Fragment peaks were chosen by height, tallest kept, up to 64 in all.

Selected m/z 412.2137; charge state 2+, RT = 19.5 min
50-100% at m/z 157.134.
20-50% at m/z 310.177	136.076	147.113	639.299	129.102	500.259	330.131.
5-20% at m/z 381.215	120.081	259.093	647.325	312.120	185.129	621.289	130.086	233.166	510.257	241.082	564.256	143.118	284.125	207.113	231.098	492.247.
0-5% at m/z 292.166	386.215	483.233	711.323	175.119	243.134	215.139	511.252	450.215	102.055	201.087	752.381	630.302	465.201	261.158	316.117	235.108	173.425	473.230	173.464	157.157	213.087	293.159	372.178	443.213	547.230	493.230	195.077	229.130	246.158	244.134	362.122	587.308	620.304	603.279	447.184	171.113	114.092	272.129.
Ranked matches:
- AIEEAYK | firm
PTMs: none
Calculated monoisotopic mass: 822.4123 Da
Matched intensity: 73%
Cleavages seen: 6 of 6
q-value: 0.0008
Organism: Fusobacterium nucleatum
Measured neutral mass: 822.413 Da
Residues the ladder does not order: none
Peaks accounted for: 147.113 is y1 | 310.177 is y2 | 381.215 is y3 | 510.257 is y4 | 639.299 is y5 | 752.381 is y6 | 185.129 is b2 | 443.213 is b4 | 129.102 is y1-H2O | 130.086 is y1-NH3 | 292.166 is y2-H2O | 492.247 is y4-H2O | 493.230 is y4-NH3 | 621.289 is y5-H2O | 157.134 is a2 | 201.087 is int(EA) | 207.113 is int(AY-CO) | 215.139 is int(IE-CO) | 231.098 is int(EE-CO) | 235.108 is int(AY) | 241.082 is int(EE-H2O) | 243.134 is int(IE) | 259.093 is int(EE) | 312.120 is int(EEA-H2O) | 330.131 is int(EEA) | 372.178 is int(IEE) | 102.055 is immonium E | 136.076 is immonium Y

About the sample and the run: Species sampled: Fusobacterium nucleatum subsp. nucleatum ATCC 23726. Recorded for this sample: strain: ATCC 23726. Enzyme: trypsin. Setup: Orbitrap Fusion, HCD.